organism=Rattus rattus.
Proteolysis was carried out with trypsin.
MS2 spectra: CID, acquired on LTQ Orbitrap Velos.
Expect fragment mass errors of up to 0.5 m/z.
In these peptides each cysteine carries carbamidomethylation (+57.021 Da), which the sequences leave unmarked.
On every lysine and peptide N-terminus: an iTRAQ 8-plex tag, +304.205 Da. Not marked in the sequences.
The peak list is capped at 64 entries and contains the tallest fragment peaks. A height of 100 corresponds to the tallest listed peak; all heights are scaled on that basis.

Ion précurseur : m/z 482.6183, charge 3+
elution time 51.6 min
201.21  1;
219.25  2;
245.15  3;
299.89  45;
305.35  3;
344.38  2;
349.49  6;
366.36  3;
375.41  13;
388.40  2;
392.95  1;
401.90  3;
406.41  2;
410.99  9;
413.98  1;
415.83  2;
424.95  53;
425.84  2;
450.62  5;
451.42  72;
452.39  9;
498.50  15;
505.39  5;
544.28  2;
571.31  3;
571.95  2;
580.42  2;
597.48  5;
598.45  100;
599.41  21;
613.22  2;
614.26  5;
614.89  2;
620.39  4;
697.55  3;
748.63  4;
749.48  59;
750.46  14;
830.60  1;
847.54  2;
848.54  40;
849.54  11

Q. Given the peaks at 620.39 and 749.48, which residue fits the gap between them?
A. Taking the difference yields 129.09, in agreement with glutamate (E), residue mass 129.04.

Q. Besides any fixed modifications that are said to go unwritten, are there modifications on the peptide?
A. No, nothing to report.

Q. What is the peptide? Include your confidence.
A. TVDEVFK, near certain

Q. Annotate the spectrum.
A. y2 = 598.45 | y1 = 451.42 | b4 = 749.48 | b5(2+) = 424.95 | y2(2+) = 299.89 | b5 = 848.54 | y2+i = 599.41 | b6(2+) = 498.50 | b4+i = 750.46 | b4(2+) = 375.41 | b5+i = 849.54 | y1+i = 452.39 | y3(2+) = 349.49 | b2 = 505.39 | b3 = 620.39 | y3 = 697.55 | b4-H2O(2+) = 366.36 | b1 = 406.41 | b5-H2O(2+) = 415.83